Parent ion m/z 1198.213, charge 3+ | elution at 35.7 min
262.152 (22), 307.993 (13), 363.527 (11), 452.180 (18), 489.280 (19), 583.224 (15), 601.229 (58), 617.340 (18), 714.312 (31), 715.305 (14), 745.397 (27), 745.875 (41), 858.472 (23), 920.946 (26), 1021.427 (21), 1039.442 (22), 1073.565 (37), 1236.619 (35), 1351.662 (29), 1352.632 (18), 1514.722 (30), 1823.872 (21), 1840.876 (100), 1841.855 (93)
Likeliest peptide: MGSMGNYVAQPEGGMEIPTQYDYSQLQQQVSR
Match probability: 90%
Other contenders: none
Modified residues: none
Elemental formula: C152H234N42O53S3
Monoisotopic mass: 3591.6069 Da
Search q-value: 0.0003
Taxon: Toxoplasma gondii
Observed mass: 3591.617 Da
Residues the ladder does not order: M1-Q10, P11-I17, P18-Q20, S24-Q25, Q29-V30, S31-R32
Peak identities: 262.15 [y2]; 489.28 [y4]; 617.34 [y5]; 745.40 [y6]; 858.47 [y7]; 1073.57 [y9]; 1236.62 [y10]; 1351.66 [y11]; 1514.72 [y12]; 1840.88 [y15]; 920.95 [y15^2+]; 1039.44 [b10]; 1823.87 [y15-NH3]; 1021.43 [b10-H2O]; 601.23 [int. PEGGME]

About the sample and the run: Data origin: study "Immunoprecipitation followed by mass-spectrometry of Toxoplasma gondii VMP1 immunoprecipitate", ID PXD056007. Taxonomy: Toxoplasma gondii RH. The sample: strain: RH TIR1; material: tachyzoites grown in human foreskin fibroblasts; genotype: VMP1 auxin-inducible degron, HA-tagged; treatment: no auxin (IAA); time: 48 h post-infection; extract: anti-HA immunoprecipitate. Protein digestion was performed with trypsin. Data were collected with HCD fragmentation on Q Exactive HF.